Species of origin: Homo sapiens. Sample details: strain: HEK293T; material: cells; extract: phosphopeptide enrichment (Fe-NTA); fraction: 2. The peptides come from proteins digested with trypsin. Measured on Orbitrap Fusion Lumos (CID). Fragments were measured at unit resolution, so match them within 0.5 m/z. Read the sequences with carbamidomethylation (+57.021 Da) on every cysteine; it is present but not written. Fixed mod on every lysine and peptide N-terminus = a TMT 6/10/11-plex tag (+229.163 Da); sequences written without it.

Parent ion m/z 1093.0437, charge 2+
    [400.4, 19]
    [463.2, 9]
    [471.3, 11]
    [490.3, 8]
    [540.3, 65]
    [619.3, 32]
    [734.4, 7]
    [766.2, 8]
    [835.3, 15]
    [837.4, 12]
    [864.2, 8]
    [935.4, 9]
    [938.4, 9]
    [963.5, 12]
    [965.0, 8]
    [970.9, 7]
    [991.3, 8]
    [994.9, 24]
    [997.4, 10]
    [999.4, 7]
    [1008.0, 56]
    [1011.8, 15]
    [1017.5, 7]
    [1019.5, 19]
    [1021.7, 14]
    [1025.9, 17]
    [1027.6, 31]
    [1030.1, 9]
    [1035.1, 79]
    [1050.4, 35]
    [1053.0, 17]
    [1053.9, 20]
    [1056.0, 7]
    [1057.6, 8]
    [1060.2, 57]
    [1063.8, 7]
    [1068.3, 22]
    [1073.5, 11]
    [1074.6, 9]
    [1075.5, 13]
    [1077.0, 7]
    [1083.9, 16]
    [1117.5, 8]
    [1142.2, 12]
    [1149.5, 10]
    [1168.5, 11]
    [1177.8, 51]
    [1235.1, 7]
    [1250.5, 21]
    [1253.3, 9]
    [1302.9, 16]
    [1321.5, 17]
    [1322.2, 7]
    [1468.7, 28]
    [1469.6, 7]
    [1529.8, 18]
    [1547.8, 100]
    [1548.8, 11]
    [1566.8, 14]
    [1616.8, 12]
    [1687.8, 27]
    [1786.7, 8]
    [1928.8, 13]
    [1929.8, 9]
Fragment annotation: {"y2": 490.3, "y3": 619.3, "y4": 734.4, "y5": 835.3, "y6": 963.5, "y7": 1050.4, "y8": 1149.5, "y9": 1250.5, "y10": 1321.5, "y12": 1547.8, "b2": 400.4, "b3": 471.3, "b6": 864.2, "b7": 935.4, "b13": 1566.8, "y12-H2O": 1529.8, "y13-H3PO4": 1616.8, "y14-H3PO4": 1687.8, "y15-H3PO4": 1786.7, "b4-H3PO4": 540.3, "b6-H3PO4": 766.2, "b7-H3PO4": 837.4, "b8-H3PO4": 938.4, "b9-H2O": 1117.5, "b13-H3PO4": 1468.7, "parent-H2O(2+)": 1083.9, "b13-H3PO4 iso1": 1469.6, "y12 iso1": 1548.8}
ID: AVAS(+79.97)PEATVSQTDENK [0.99]
Modifications: phosphorylation on S4 | Calculated monoisotopic mass: 2184.0717 Da | Mass error: +0.5 ppm | Bonds covered: 12 of 15 | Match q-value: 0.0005 | Measured neutral mass: 2184.073 Da | Stretches of unproven order: A1-V2, P5-E6, N15-K16